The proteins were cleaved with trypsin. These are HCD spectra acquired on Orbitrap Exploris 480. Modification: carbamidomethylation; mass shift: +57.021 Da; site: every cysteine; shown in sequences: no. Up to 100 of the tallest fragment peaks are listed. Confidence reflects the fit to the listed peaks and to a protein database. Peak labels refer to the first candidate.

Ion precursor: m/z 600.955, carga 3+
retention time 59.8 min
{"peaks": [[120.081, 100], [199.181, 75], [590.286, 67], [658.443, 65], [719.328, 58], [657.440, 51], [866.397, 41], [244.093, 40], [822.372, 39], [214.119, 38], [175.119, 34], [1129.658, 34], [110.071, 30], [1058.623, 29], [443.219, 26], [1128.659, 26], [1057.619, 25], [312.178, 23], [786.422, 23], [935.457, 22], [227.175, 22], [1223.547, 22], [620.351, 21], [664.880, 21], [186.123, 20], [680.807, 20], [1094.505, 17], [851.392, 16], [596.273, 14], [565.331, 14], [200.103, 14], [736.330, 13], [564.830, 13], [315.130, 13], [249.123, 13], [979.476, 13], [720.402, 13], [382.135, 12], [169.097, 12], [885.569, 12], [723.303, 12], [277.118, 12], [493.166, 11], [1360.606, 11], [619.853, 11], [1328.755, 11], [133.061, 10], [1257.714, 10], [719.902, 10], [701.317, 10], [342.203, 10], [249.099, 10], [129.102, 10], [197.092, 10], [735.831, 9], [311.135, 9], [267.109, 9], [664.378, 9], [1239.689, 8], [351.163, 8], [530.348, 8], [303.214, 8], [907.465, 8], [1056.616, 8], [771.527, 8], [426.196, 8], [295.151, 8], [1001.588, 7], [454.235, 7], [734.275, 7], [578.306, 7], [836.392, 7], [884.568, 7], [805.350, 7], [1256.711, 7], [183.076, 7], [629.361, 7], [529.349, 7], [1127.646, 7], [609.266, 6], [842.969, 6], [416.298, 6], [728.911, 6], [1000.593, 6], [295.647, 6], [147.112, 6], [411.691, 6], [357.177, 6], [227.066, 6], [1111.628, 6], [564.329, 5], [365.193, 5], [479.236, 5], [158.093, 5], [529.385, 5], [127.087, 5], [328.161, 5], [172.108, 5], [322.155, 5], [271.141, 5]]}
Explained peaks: 175.119: y1 | 312.178: y2 | 443.219: y3 | 590.286: y4 | 295.647: y4^2 | 719.328: y5 | 866.397: y6 | 979.476: y7 | 1094.505: y8 | 1223.547: y9 | 1360.606: y10 | 680.807: y10^2 | 851.392: y13^2 | 214.119: b2 | 578.306: b5 | 822.372: b7 | 411.691: b7^2 | 935.457: b8 | 158.093: y1-NH3 | 295.151: y2-NH3 | 426.196: y3-NH3 | 701.317: y5-H2O | 351.163: y5-H2O^2 | 735.831: y11-H2O^2 | 197.092: b2-NH3 | 805.350: b7-NH3 | 736.330: b12-H2O^2 | 186.123: a2 | 907.465: a8 | 249.099: HE-H2O internal | 249.123: FE-CO internal | 267.109: HE internal | 277.118: FE internal | 365.193: VQH internal | 382.135: HED internal | 479.236: NVQH internal | 110.071: H immonium | 120.081: F immonium
Proposed peptides:
  VNVQHEDIFEFMHR: confident, 99%
Modifications: none
Formula: C80H117N23O23S
Intensity explained: 48%
Bond coverage: 12 of 13
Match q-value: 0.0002
Observed mass: 1799.843 Da
Residues whose order the peaks leave open: V3-Q4